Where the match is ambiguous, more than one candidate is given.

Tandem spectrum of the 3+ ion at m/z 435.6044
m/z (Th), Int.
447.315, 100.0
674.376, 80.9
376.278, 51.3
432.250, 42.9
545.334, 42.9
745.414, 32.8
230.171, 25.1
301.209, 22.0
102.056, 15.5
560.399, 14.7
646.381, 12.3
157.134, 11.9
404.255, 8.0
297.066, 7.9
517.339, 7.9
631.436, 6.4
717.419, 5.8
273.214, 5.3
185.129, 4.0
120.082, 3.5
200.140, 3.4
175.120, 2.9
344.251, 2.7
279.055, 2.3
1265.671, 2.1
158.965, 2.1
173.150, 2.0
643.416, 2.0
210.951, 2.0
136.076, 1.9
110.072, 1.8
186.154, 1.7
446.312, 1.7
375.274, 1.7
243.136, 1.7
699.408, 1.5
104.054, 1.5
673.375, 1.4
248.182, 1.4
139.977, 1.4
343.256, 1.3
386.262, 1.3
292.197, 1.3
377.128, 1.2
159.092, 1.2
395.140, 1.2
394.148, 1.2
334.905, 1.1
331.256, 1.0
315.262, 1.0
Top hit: [+229.1629]-AMLEALAK[+229.1629]
Chance of being right: 99%
Lower-ranked matches: none close
Modifications: a TMT 6/10/11-plex tag on the N-terminus and a TMT 6/10/11-plex tag on K8
Molecular formula: C53[13C]8H107N11[15N]2O15S
Monoisotopic mass: 1303.7939 Da
Error: -2.0 ppm
Bond coverage: 7 of 7
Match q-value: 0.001
Neutral mass: 1303.791 Da
Residues whose order the peaks leave open: none
Peak annotations: y1+ = 376.278, y2+ = 447.315, y3+ = 560.399, y4+ = 631.436, b1+ = 301.209, b2+ = 432.250, b3+ = 545.334, b4+ = 674.376, b5+ = 745.414, a1+ = 273.214, a2+ = 404.255, a3+ = 517.339, a4+ = 646.381, a5+ = 717.419, int. AL-CO = 157.134, int. AL = 185.129, int. LE = 243.136, Imm-E = 102.056, Imm-M = 104.054, whole tag = 230.171

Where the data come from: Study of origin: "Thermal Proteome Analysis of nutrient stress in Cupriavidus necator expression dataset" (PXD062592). The sample material stems from Cupriavidus necator H16. The peptides result from digestion with trypsin. The instrument in this experiment was Q Exactive. Where isotope peaks gave a fragment's charge, it was converted to its singly charged m/z.